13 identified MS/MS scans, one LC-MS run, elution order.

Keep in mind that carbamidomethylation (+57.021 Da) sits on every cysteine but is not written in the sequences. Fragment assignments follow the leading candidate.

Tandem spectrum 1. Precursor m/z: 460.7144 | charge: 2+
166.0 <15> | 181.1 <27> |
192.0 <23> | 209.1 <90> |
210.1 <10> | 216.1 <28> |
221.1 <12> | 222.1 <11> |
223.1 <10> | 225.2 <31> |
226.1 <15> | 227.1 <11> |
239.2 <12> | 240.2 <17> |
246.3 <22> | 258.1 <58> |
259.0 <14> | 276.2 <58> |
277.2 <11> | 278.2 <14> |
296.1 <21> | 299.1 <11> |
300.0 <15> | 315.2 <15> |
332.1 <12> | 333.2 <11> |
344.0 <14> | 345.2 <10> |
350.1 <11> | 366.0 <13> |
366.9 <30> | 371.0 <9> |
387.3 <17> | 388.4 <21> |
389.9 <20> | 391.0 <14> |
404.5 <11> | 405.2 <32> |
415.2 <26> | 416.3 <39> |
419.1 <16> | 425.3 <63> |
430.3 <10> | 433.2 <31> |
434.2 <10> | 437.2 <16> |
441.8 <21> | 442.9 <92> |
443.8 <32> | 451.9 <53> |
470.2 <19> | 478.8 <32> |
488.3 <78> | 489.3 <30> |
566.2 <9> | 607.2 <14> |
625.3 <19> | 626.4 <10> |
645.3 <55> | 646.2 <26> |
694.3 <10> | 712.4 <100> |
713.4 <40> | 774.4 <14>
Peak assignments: 276.2 y2+ | 488.3 y4+ | 625.3 y5+ | 712.4 y6+ | 425.3 y7++ | 209.1 b2+ | 296.1 b3+ | 433.2 b4+ | 645.3 b6+ | 774.4 b7+ | 470.2 y4-H2O+ | 694.3 y6-H2O+ | 278.2 b3-H2O+ | 415.2 b4-H2O+ | 181.1 a2+ | 451.9 p-H2O++ | 434.2 b4+ isotope | 489.3 y4+ isotope | 646.2 b6+ isotope | 713.4 y6+ isotope
Candidates, best first:
  AHSHPDEK: 99%

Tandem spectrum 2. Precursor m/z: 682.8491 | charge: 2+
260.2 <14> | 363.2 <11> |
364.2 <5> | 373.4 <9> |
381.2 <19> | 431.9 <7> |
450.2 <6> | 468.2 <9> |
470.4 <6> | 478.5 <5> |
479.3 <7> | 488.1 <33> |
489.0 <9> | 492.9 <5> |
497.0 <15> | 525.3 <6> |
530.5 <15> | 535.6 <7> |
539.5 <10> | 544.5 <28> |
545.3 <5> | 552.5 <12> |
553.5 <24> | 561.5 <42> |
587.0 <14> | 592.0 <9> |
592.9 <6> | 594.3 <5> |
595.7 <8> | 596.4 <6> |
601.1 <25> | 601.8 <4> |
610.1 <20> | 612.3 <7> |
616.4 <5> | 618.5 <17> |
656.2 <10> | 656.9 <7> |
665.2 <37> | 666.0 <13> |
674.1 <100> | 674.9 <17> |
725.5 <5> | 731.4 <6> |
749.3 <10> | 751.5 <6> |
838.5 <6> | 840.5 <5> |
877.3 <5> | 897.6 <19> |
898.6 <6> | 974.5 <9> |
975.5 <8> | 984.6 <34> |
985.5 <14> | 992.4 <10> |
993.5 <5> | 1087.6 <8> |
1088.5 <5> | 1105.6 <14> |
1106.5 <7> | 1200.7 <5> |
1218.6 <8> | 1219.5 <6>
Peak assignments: 260.2 y2+ | 373.4 y3+ | 616.4 y5+ | 840.5 y7+ | 897.6 y8+ | 984.6 y9+ | 492.9 y9++ | 561.5 y10++ | 618.5 y11++ | 381.2 b3+ | 468.2 b4+ | 525.3 b5+ | 612.3 b6+ | 749.3 b7+ | 877.3 b8+ | 992.4 b9+ | 497.0 b9++ | 1105.6 b10+ | 553.5 b10++ | 470.4 y4-H2O+ | 552.5 y10-H2O++ | 363.2 b3-H2O+ | 450.2 b4-H2O+ | 594.3 b6-H2O+ | 731.4 b7-H2O+ | 974.5 b9-H2O+ | 1087.6 b10-H2O+ | 1200.7 b11-H2O+ | 674.1 p-H2O++ | 898.6 y8+ isotope | 985.5 y9+ isotope | 993.5 b9+ isotope | 1106.5 b10+ isotope
Candidates, best first:
  ENHSGSHKDIIK: 99%

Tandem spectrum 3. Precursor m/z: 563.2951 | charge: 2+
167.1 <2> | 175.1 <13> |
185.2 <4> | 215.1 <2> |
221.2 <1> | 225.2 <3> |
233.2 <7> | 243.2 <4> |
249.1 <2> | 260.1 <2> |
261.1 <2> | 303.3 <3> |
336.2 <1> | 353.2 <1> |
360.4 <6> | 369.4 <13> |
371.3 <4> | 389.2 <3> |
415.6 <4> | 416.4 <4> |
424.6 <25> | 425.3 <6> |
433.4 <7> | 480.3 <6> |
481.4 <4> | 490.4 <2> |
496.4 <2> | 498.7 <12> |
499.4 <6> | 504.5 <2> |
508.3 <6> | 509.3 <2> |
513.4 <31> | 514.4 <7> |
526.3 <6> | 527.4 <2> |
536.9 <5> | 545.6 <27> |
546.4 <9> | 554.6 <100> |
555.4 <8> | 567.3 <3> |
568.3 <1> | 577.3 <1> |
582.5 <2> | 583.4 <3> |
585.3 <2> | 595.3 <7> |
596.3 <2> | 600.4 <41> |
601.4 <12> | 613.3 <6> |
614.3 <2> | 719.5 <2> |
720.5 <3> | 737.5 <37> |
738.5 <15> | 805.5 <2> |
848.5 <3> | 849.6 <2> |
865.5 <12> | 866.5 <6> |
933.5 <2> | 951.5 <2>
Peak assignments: 175.1 y1+ | 303.3 y2+ | 416.4 y3+ | 513.4 y4+ | 600.4 y5+ | 737.5 y6+ | 369.4 y6++ | 865.5 y7+ | 433.4 y7++ | 498.7 y8++ | 261.1 b2+ | 389.2 b3+ | 526.3 b4+ | 613.3 b5+ | 951.5 b8+ | 496.4 y4-NH3+ | 583.4 y5-NH3+ | 719.5 y6-H2O+ | 720.5 y6-NH3+ | 848.5 y7-NH3+ | 424.6 y7-H2O++ | 243.2 b2-H2O+ | 371.3 b3-H2O+ | 508.3 b4-H2O+ | 595.3 b5-H2O+ | 805.5 b7-H2O+ | 933.5 b8-H2O+ | 233.2 a2+ | 554.6 p-H2O++ | 514.4 y4+ isotope | 527.4 b4+ isotope | 601.4 y5+ isotope | 614.3 b5+ isotope | 738.5 y6+ isotope | 849.6 y7-NH3+ isotope | 866.5 y7+ isotope
Candidates, best first:
  EMQHSPIKR: 99%

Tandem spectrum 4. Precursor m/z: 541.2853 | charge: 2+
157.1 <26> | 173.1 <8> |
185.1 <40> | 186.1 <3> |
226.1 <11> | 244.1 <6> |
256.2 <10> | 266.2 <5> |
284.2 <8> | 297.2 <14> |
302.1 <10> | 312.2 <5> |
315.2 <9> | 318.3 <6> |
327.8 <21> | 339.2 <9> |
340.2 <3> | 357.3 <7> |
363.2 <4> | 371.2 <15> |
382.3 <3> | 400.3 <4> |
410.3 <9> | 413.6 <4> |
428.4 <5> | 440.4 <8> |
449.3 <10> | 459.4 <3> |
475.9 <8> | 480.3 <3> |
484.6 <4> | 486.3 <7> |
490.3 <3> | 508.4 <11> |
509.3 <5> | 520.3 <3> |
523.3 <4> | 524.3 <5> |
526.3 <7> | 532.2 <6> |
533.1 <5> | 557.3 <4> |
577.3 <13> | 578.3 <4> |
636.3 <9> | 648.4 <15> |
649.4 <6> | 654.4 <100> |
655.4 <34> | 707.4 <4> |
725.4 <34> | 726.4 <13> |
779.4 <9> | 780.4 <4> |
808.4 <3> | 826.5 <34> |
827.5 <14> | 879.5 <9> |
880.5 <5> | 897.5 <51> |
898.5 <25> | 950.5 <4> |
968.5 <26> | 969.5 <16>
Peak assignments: 284.2 y2+ | 371.2 y3+ | 486.3 y4+ | 557.3 y5+ | 654.4 y6+ | 327.8 y6++ | 725.4 y7+ | 826.5 y8+ | 897.5 y9+ | 449.3 y9++ | 968.5 y10+ | 185.1 b2+ | 256.2 b3+ | 357.3 b4+ | 428.4 b5+ | 266.2 y2-H2O+ | 636.3 y6-H2O+ | 707.4 y7-H2O+ | 808.4 y8-H2O+ | 879.5 y9-H2O+ | 440.4 y9-H2O++ | 950.5 y10-H2O+ | 475.9 y10-H2O++ | 339.2 b4-H2O+ | 410.3 b5-H2O+ | 157.1 a2+ | 400.3 a5+ | 655.4 y6+ isotope | 726.4 y7+ isotope | 827.5 y8+ isotope | 898.5 y9+ isotope | 969.5 y10+ isotope
Candidates, best first:
  IAATAPADSHK: 99%

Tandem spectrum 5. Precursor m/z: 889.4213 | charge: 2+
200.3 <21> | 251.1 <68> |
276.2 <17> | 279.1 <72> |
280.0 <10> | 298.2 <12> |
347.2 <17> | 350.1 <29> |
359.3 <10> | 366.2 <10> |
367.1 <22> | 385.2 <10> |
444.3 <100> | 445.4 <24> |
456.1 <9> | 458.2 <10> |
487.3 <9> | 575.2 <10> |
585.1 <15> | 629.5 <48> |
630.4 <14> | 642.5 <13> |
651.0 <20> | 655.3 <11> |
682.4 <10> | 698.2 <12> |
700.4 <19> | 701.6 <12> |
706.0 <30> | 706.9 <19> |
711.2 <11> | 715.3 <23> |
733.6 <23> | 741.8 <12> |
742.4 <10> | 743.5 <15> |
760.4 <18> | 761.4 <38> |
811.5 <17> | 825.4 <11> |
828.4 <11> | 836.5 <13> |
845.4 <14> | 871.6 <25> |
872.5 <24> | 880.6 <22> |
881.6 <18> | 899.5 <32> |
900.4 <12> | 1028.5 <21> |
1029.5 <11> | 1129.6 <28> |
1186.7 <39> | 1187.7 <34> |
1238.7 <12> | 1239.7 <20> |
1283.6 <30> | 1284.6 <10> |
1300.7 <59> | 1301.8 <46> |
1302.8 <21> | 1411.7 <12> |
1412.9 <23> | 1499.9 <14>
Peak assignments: 276.2 y2+ | 347.2 y3+ | 444.3 y4+ | 629.5 y6+ | 700.4 y7+ | 828.4 y8+ | 899.5 y9+ | 1028.5 y10+ | 1129.6 y11+ | 1186.7 y12+ | 1300.7 y13+ | 651.0 y13++ | 1499.9 y15+ | 279.1 b2+ | 350.1 b3+ | 682.4 y7-H2O+ | 1411.7 y14-NH3+ | 575.2 b5-NH3+ | 251.1 a2+ | 880.6 p-H2O++ | 445.4 y4+ isotope | 630.4 y6+ isotope | 900.4 y9+ isotope | 1029.5 y10+ isotope | 1187.7 y12+ isotope | 1301.8 y13+ isotope
Candidates, best first:
  DYAQNGTEAQAGKPAEK: 99%

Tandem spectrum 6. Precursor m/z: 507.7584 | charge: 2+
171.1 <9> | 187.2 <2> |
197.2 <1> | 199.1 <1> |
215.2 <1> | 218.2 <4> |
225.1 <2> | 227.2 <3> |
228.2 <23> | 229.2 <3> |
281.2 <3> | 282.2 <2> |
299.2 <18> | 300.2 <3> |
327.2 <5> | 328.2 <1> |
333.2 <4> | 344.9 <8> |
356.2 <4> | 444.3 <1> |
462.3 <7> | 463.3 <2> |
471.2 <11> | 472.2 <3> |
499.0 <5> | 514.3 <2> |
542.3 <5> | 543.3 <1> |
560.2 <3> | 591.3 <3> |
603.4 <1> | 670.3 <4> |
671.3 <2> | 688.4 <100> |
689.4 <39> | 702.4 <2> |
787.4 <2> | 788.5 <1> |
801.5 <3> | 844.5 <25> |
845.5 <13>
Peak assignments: 218.2 y2+ | 333.2 y3+ | 462.3 y4+ | 591.3 y5+ | 688.4 y6+ | 344.9 y6++ | 787.4 y7+ | 844.5 y8+ | 171.1 b2+ | 228.2 b3+ | 327.2 b4+ | 670.3 y6-H2O+ | 299.2 a4+ | 499.0 p-H2O++ | 463.3 y4+ isotope | 689.4 y6+ isotope | 788.5 y7+ isotope | 845.5 y8+ isotope
Candidates, best first:
  GIGVPEEDAK: 99%

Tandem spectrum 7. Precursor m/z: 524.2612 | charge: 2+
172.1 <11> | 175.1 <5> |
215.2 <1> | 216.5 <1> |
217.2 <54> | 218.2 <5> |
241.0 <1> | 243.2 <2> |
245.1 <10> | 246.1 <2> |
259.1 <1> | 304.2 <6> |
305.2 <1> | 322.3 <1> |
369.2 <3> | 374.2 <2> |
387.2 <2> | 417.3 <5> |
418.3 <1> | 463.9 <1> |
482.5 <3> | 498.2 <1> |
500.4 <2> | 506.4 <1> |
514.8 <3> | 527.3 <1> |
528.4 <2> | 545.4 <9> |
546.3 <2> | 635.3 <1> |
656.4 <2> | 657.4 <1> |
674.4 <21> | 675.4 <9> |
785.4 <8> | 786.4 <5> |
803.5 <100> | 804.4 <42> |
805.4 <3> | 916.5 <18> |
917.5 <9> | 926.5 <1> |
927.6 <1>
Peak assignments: 175.1 y1+ | 304.2 y2+ | 417.3 y3+ | 545.4 y4+ | 674.4 y5+ | 803.5 y6+ | 916.5 y7+ | 245.1 b2+ | 374.2 b3+ | 528.4 y4-NH3+ | 656.4 y5-H2O+ | 785.4 y6-H2O+ | 217.2 a2+ | 418.3 y3+ isotope | 546.3 y4+ isotope | 675.4 y5+ isotope | 804.4 y6+ isotope | 917.5 y7+ isotope
Candidates, best first:
  MIEEQIER: 99%

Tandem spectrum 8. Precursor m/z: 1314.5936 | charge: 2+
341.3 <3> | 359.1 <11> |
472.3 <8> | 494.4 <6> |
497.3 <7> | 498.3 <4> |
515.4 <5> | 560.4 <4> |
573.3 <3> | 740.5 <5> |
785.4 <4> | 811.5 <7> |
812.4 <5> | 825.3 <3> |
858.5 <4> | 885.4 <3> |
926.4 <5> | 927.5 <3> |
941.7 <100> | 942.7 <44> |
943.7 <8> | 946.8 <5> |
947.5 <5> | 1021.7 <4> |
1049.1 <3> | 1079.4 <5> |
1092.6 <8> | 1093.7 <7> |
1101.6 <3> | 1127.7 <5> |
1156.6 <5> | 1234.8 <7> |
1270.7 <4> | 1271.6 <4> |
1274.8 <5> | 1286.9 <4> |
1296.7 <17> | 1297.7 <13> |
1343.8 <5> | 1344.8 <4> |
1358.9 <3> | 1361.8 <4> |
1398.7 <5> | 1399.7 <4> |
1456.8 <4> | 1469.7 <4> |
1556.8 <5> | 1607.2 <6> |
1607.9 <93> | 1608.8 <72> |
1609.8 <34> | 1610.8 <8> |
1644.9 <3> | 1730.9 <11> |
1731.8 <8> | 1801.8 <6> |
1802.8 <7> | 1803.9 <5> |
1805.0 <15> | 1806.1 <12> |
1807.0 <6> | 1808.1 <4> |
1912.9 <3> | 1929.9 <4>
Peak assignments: 494.4 y4+ | 740.5 y6+ | 811.5 y7+ | 926.4 y8+ | 1156.6 y10+ | 1398.7 y12+ | 1469.7 y13+ | 1730.9 y16+ | 1801.8 y17+ | 1929.9 y18+ | 359.1 b3+ | 472.3 b4+ | 1912.9 y18-NH3+ | 341.3 b3-H2O+ | 812.4 y7+ isotope | 927.5 y8+ isotope | 1399.7 y12+ isotope | 1731.8 y16+ isotope | 1802.8 y17+ isotope
Candidates, best first:
  TQEIINQASSSANQTEDAMDAFTR: 90%

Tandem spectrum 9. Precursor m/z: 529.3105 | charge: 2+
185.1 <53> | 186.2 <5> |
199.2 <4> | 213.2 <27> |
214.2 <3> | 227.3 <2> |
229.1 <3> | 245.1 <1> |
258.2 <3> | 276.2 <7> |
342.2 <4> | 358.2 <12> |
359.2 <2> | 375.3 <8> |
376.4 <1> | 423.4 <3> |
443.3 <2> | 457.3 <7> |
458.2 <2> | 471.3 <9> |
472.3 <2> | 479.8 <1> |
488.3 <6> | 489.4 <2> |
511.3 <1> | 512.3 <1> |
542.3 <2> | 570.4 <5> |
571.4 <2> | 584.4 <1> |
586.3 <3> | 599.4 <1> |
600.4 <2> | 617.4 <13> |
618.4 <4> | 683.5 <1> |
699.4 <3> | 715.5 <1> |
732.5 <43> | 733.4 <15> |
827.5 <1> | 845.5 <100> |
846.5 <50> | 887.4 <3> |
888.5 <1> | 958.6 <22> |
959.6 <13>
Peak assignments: 276.2 y2+ | 375.3 y3+ | 488.3 y4+ | 617.4 y5+ | 732.5 y6+ | 845.5 y7+ | 958.6 y8+ | 213.2 b2+ | 570.4 b5+ | 683.5 b6+ | 258.2 y2-H2O+ | 358.2 y3-NH3+ | 471.3 y4-NH3+ | 185.1 a2+ | 359.2 y3-NH3+ isotope | 376.4 y3+ isotope | 472.3 y4-NH3+ isotope | 489.4 y4+ isotope | 571.4 b5+ isotope | 618.4 y5+ isotope | 733.4 y6+ isotope | 846.5 y7+ isotope | 959.6 y8+ isotope
Candidates, best first:
  VLIDELVEK: 99%

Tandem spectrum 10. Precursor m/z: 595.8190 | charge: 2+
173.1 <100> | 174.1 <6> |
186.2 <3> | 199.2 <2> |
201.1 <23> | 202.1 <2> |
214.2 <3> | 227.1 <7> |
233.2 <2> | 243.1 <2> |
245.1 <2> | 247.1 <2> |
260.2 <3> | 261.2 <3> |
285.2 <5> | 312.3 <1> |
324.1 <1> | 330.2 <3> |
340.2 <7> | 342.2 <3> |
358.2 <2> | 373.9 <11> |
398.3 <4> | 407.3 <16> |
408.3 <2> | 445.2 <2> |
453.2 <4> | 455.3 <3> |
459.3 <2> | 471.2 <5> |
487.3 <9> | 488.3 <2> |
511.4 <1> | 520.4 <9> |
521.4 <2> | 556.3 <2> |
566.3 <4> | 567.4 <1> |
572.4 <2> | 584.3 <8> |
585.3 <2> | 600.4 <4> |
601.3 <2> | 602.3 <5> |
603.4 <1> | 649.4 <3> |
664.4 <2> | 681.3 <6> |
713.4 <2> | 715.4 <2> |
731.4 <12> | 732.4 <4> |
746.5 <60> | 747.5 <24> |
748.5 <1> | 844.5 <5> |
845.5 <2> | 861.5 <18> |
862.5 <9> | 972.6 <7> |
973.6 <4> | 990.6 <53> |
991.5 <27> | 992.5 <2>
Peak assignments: 260.2 y2+ | 407.3 y3+ | 520.4 y4+ | 649.4 y5+ | 746.5 y6+ | 373.9 y6++ | 861.5 y7+ | 990.6 y8+ | 201.1 b2+ | 330.2 b3+ | 445.2 b4+ | 844.5 y7-NH3+ | 972.6 y8-H2O+ | 173.1 a2+ | 408.3 y3+ isotope | 521.4 y4+ isotope | 747.5 y6+ isotope | 845.5 y7-NH3+ isotope | 862.5 y7+ isotope | 991.5 y8+ isotope
Candidates, best first:
  SIEDPEIFIK: 99%

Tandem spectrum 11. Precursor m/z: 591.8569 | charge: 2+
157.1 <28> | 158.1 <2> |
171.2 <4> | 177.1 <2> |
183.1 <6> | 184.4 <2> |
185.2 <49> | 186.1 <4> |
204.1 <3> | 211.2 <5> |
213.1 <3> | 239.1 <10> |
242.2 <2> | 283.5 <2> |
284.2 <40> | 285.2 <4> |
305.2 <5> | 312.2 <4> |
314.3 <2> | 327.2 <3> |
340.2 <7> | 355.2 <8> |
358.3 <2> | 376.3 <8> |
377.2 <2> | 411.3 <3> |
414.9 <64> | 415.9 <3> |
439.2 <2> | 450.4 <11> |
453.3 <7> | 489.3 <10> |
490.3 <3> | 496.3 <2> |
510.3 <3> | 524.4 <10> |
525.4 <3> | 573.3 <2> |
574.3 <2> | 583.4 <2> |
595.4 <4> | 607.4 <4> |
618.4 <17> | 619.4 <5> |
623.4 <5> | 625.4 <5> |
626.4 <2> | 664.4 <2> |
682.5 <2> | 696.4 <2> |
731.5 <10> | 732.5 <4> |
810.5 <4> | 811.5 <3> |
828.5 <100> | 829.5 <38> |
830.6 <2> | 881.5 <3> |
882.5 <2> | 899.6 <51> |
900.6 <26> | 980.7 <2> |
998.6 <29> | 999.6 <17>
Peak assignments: 204.1 y2+ | 305.2 y3+ | 376.3 y4+ | 489.3 y5+ | 618.4 y6+ | 731.5 y7+ | 828.5 y8+ | 414.9 y8++ | 899.6 y9+ | 450.4 y9++ | 998.6 y10+ | 185.2 b2+ | 284.2 b3+ | 355.2 b4+ | 358.3 y4-H2O+ | 810.5 y8-H2O+ | 881.5 y9-H2O+ | 157.1 a2+ | 327.2 a4+ | 377.2 y4+ isotope | 490.3 y5+ isotope | 619.4 y6+ isotope | 732.5 y7+ isotope | 829.5 y8+ isotope | 900.6 y9+ isotope | 999.6 y10+ isotope
Candidates, best first:
  ALVAPIELATGK: 99%

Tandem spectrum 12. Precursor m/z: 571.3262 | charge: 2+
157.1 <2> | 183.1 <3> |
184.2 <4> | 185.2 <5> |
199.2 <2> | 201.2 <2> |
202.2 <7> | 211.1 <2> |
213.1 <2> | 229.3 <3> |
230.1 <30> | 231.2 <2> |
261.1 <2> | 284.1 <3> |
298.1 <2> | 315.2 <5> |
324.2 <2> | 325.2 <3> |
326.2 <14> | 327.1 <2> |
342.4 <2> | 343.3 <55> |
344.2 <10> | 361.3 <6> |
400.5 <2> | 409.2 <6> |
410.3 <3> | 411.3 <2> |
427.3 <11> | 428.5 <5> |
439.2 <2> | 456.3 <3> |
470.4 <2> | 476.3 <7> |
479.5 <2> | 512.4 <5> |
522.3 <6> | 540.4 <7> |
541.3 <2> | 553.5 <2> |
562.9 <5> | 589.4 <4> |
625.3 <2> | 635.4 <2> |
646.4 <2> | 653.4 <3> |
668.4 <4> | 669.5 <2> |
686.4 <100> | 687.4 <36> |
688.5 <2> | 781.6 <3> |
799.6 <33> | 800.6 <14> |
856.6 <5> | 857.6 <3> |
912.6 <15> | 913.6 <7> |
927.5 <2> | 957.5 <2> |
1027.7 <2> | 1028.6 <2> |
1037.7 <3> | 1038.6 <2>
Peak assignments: 361.3 y3+ | 476.3 y4+ | 589.4 y5+ | 686.4 y6+ | 799.6 y7+ | 912.6 y8+ | 1027.7 y9+ | 230.1 b2+ | 343.3 b3+ | 456.3 b4+ | 668.4 y6-H2O+ | 213.1 b2-NH3+ | 325.2 b3-H2O+ | 326.2 b3-NH3+ | 202.2 a2+ | 315.2 a3+ | 687.4 y6+ isotope | 800.6 y7+ isotope | 913.6 y8+ isotope
Candidates, best first:
  NDLLPIDTIK: 99%

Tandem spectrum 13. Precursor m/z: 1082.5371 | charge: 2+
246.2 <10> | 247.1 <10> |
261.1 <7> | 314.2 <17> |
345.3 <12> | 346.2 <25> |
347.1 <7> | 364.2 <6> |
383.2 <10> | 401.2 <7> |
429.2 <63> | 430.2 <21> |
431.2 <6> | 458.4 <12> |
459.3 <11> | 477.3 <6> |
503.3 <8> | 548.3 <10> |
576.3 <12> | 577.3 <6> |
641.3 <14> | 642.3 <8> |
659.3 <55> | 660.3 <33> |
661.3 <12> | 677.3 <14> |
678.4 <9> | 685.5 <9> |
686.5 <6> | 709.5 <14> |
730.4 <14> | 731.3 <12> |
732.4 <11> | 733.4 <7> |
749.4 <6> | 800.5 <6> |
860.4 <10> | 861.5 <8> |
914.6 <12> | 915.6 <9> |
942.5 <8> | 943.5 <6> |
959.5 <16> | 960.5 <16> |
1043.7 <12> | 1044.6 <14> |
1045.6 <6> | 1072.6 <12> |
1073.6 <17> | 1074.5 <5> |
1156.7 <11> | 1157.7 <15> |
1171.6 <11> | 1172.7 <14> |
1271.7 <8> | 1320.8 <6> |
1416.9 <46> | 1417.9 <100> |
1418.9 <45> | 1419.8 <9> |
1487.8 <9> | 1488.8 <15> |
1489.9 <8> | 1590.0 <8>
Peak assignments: 246.2 y2+ | 345.3 y3+ | 458.4 y4+ | 685.5 y6+ | 800.5 y7+ | 914.6 y8+ | 1043.7 y9+ | 1156.7 y10+ | 1416.9 y12+ | 1487.8 y13+ | 314.2 b3+ | 429.2 b4+ | 576.3 b5+ | 677.3 b6+ | 659.3 b6-H2O+ | 730.4 b7-H2O+ | 401.2 a4+ | 548.3 a5+ | 1073.6 p-H2O++ | 430.2 b4+ isotope | 577.3 b5+ isotope
Candidates, best first:
  [Gln->pyro-Glu]-QAMDFTAPYLENDQVIVVK: 99%

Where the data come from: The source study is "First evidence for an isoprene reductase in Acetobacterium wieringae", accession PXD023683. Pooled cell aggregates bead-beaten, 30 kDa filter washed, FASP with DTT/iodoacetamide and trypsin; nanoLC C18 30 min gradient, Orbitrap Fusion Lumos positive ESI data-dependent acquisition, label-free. Sample conditions: organism: enrichment culture (Acetobacterium wieringae and Comamonas sp.); material: cells; medium: H2/bicarbonate minimal medium; treatment: isoprene; time: 10 days. Peptides were produced with trypsin as the protease. For these measurements the instrument was Orbitrap Fusion Lumos and fragmentation was done by HCD. Fragments were measured at unit resolution, so match them within 0.5 m/z.